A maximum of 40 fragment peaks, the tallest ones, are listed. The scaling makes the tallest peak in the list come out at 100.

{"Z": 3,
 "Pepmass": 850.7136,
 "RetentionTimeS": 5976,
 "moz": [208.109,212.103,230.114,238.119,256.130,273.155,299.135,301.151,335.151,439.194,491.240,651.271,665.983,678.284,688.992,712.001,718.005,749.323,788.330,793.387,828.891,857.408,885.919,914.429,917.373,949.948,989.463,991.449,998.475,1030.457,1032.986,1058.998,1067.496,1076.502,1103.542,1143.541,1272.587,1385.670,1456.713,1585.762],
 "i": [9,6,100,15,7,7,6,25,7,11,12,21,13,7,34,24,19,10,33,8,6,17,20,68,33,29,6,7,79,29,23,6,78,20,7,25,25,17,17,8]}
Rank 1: SAAASS[Phospho]PAGGGAEALELLEHC[Carbamidomethyl]GVC[Carbamidomethyl]R, secure
Cleavages seen: 19 of 24
Organism: Homo sapiens
Residues whose order the peaks leave open: S1-A3, S5-S6, G22-V23, C24-R25
Fragment ions: 212.103 [b3-18], 230.114 [b3], 273.155 [a4], 301.151 [b4], 335.151 [y2], 491.240 [y4], 651.271 [y5], 788.330 [y6], 828.891 [y14^2+], 857.408 [y15^2+], 885.919 [y16^2+], 914.429 [y17^2+], 917.373 [y7], 949.948 [y18^2+], 989.463 [y19-18^2+], 998.475 [y19^2+], 1030.457 [y8], 1032.986 [y20-98^2+], 1076.502 [y21-98^2+], 1143.541 [y9], 1272.587 [y10], 1385.670 [y11], 1456.713 [y12], 1585.762 [y13]

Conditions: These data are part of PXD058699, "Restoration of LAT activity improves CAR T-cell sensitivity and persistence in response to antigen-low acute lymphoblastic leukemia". The biological source of the sample is Homo sapiens. Experimental condition: strain: Jurkat (CD22BBz CAR clone) co-incubated with NALM6; material: cells; time: 15 min co-incubation; extract: phosphopeptides (TiO2 and Fe-NTA enrichment); fraction: high pH fraction 11. Protease for the digest: trypsin. Tandem mass spectra were obtained on Q Exactive HF-X by means of HCD fragmentation.